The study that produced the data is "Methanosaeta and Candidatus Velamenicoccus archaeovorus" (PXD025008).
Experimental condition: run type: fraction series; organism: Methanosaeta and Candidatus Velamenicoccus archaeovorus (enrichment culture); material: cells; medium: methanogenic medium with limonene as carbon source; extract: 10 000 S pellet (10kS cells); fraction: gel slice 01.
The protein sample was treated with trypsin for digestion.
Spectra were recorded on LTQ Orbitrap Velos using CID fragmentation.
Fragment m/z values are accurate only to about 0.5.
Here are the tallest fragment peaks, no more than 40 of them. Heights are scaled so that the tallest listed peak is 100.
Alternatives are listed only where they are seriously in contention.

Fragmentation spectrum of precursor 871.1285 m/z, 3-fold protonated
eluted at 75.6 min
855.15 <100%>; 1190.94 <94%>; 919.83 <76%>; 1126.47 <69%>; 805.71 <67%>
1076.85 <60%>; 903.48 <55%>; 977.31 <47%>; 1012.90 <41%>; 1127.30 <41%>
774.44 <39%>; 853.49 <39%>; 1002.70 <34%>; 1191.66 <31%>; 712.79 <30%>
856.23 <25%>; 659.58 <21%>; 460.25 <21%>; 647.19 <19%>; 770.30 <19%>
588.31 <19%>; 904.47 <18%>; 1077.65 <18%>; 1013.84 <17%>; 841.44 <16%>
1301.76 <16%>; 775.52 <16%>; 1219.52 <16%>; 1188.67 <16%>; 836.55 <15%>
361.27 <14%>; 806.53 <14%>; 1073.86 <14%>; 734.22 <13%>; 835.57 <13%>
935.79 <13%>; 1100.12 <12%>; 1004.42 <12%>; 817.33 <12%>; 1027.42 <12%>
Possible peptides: {"LRLEPGPVFSTILDAVEDAQVEGR": "high, 99%"}
Monoisotopic mass: 2610.3653 Da
Error: -0.6 ppm
Matched intensity: 71%
Precursor neutral mass: 2610.364 Da
Order not fixed by the main ion series: L1-I12
Peaks accounted for: y3 (361.27) | y4 (460.25) | y5 (588.31) | b12-H2O 2+ (647.19) | y6 (659.58) | b13 2+ (712.79) | b14 2+ (770.30) | y7 (774.44) | y7 isotope (775.52) | b15 2+ (805.71) | b16 2+ (855.15) | y8 (903.48) | y8 isotope (904.47) | b17 2+ (919.83) | b18 2+ (977.31) | b19 2+ (1012.90) | b20 2+ (1076.85) | b21 2+ (1126.47) | y11 (1188.67) | b22 2+ (1190.94) | b23 2+ (1219.52) | y12 (1301.76)